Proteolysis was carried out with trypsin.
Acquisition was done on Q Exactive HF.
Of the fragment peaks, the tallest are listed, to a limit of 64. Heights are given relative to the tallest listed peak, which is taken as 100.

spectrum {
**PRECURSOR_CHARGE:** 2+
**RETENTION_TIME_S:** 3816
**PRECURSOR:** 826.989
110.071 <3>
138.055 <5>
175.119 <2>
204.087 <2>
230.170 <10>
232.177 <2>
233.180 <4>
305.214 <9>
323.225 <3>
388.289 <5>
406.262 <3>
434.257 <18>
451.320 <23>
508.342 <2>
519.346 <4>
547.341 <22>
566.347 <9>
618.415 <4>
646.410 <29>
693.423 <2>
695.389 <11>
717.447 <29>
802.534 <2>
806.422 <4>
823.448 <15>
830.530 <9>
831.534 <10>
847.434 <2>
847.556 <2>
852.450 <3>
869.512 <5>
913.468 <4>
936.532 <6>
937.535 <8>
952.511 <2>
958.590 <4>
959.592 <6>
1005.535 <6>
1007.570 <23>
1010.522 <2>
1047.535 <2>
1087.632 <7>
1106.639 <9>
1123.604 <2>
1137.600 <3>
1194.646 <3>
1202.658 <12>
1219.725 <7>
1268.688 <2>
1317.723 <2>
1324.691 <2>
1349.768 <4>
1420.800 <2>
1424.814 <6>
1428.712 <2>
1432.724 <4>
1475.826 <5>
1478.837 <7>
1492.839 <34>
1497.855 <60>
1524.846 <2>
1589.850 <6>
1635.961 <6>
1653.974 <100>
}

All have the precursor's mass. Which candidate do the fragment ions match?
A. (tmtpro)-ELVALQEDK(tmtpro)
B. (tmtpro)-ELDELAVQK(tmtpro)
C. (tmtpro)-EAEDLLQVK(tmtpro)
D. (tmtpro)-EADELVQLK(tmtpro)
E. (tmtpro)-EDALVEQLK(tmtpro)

A ((tmtpro)-ELVALQEDK(tmtpro)). Number of matched b and y ions: 16 for A, 6 for B, 4 for C, 4 for D and 4 for E.

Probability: 0.99
What each peak is: 305.214 (intact tag) | 406.262 (a1) | 434.257 (b1) | 451.320 (y1) | 519.346 (a2) | 547.341 (b2) | 566.347 (y2) | 618.415 (a3) | 646.410 (b3) | 695.389 (y3) | 717.447 (b4) | 802.534 (a5) | 806.422 (y4-NH3) | 823.448 (y4) | 830.530 (b5) | 936.532 (y5) | 958.590 (b6) | 1007.570 (y6) | 1087.632 (b7) | 1106.639 (y7) | 1202.658 (b8) | 1219.725 (y8)